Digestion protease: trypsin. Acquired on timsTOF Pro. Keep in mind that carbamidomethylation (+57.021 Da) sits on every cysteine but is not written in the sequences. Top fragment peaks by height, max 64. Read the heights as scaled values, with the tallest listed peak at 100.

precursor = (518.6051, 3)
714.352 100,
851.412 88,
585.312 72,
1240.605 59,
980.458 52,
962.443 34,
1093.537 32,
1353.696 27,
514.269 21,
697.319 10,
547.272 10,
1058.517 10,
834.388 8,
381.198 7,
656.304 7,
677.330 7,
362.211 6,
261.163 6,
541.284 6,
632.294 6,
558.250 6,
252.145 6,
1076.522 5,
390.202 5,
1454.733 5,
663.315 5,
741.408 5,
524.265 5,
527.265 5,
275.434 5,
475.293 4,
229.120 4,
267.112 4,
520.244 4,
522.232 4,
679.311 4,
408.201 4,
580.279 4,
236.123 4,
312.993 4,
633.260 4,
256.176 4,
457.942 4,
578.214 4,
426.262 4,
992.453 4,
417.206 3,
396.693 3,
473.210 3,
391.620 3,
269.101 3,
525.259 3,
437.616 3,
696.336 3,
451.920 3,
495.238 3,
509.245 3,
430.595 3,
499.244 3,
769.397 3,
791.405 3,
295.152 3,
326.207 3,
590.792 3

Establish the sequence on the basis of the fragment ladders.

Precursor: m/z 518.6051; charge: 3+; neutral mass: 1552.793 Da.

The y ions, taken from the C-terminus, build up from water plus a proton (19.018):
y 514.269: +495.251 = a stretch of undetermined residues
y 585.312: +71.043 = A
y 714.352: +129.040 = E
y 851.412: +137.060 = H
y 980.458: +129.046 = E
y 1093.537: +113.079 = L/I
y 1240.605: +147.068 = F
y 1353.696: +113.091 = L/I
y 1454.733: +101.037 = T
Subtract the last y ion from the whole peptide (MH+): 99.07 = V

Putting the steps together: VTLFLEHEA{495.251}. This is not a full sequence. Any L could be I.

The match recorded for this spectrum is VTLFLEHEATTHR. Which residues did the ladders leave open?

The gap of 495.251 is TTHR, calculated 495.255.
Whole peptide: calculated 1552.800 Da, measured 1552.793.

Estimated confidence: firm
Identified fragments:
295.152: y2-NH3
390.202: internal FLE
417.206: y7-H2O++
475.293: internal TLFL
514.269: y4
547.272: y9++
585.312: y5
696.336: y6-H2O
697.319: y6-NH3
714.352: y6
834.388: y7-NH3
851.412: y7
962.443: y8-H2O
980.458: y8
1076.522: y9-NH3
1093.537: y9
1240.605: y10
1353.696: y11
1454.733: y12